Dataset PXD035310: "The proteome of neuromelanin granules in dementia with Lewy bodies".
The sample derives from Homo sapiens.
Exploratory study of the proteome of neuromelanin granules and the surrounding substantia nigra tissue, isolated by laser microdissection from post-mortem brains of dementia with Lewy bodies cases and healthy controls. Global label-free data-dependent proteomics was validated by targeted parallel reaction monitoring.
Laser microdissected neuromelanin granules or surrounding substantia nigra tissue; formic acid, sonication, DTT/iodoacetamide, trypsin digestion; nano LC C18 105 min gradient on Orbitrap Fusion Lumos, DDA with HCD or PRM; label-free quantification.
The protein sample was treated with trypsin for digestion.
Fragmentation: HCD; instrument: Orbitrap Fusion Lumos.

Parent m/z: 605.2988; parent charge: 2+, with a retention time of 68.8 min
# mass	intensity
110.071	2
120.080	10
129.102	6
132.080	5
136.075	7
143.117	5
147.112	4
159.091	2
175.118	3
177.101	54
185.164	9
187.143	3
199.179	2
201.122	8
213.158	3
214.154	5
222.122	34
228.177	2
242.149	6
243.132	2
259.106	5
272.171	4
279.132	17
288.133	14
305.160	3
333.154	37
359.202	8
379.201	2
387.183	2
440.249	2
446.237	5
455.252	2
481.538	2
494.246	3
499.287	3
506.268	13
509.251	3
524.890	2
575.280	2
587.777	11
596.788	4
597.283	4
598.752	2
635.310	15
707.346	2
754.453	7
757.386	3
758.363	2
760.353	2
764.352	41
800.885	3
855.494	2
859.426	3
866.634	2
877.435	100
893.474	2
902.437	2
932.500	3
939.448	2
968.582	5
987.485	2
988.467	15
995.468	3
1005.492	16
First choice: [Carbamidomethyl]-FQLEEFSPR
Reliability: high, 85%
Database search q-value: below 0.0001 | Source protein: Cell adhesion molecule 4 (CADM4, Q8NFZ8) | Protein positions: 77-85 | Species: Homo sapiens | Measured neutral mass: 1208.583 Da | Stretches of unproven order: none
Matched peaks: 120.08 -> F immonium, 175.12 -> y1, 177.10 -> a1, 214.15 -> int(QL-CO), 242.15 -> int(QL), 243.13 -> int(LE), 272.17 -> y2, 305.16 -> a2, 333.15 -> b2, 359.20 -> y3, 446.24 -> b3, 494.25 -> y8-H2O(2+), 506.27 -> y4, 575.28 -> b4, 635.31 -> y5, 764.35 -> y6, 859.43 -> y7-H2O, 877.44 -> y7, 987.49 -> y8-H2O, 988.47 -> y8-NH3, 1005.49 -> y8